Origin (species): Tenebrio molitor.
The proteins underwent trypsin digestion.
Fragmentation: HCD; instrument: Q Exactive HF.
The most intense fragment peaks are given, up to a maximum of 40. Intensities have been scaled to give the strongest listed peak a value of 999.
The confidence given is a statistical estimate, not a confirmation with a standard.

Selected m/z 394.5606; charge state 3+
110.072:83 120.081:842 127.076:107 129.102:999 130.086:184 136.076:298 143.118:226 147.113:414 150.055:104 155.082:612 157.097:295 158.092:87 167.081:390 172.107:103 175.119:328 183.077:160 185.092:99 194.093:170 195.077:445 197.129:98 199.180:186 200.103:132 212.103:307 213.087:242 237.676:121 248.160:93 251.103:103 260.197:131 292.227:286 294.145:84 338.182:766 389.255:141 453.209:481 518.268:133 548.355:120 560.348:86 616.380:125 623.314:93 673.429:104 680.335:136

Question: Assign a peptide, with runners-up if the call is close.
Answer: KLFIGGLDYR
Estimated confidence: 0.99
Could also be: none in contention

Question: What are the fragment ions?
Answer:
ion	m/z
y1	175.12
y2	338.18
y3	453.21
y5	623.31
y6	680.34
b3	389.26
b6	616.38
y1-NH3	158.09
imm F	120.08
imm Y	136.08

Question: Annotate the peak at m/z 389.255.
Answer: The annotation at m/z 389.255 is b3, which stands for the first 3 residues (KLF), charge 1+.

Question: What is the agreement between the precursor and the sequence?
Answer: Using the theoretical m/z of 394.5608, one obtains an error of -0.4 ppm.

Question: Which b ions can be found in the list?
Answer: b3 and b6.